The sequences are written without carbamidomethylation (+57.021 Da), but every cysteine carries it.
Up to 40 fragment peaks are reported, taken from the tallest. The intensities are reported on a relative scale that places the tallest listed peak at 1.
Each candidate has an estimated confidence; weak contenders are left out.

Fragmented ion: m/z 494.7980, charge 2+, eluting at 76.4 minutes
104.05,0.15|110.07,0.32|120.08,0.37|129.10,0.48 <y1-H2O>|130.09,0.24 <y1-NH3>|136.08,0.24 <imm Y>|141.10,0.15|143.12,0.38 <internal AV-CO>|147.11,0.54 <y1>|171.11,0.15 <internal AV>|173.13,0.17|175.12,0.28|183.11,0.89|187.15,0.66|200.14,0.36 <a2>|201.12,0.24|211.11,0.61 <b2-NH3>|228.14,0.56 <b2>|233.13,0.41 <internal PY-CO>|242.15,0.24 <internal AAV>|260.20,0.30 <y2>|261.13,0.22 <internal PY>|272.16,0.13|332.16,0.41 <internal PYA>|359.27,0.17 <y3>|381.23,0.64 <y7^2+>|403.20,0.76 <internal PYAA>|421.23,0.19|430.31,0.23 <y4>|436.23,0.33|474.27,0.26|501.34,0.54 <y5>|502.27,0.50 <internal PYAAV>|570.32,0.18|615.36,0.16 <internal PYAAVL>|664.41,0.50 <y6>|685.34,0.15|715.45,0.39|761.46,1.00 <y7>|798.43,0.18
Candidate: LNPYAAVLK
How sure: confident, 99%
Monoisotopic mass: 987.5753 Da; Precursor error: +6.2 ppm; Precursor neutral mass: 987.581 Da; Residues whose order the peaks leave open: L1-N2

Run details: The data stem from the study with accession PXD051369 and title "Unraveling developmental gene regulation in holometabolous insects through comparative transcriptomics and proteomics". Material from Bombyx mori was analysed. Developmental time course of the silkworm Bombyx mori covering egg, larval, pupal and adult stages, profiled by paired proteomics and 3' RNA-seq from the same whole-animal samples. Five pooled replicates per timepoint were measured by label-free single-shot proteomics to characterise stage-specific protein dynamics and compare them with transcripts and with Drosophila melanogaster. Sample conditions: material: whole animal; time: egg, freshly laid (white); stage: egg. Cleavage enzyme: trypsin. Instrument and fragmentation method: Orbitrap Exploris 480, HCD.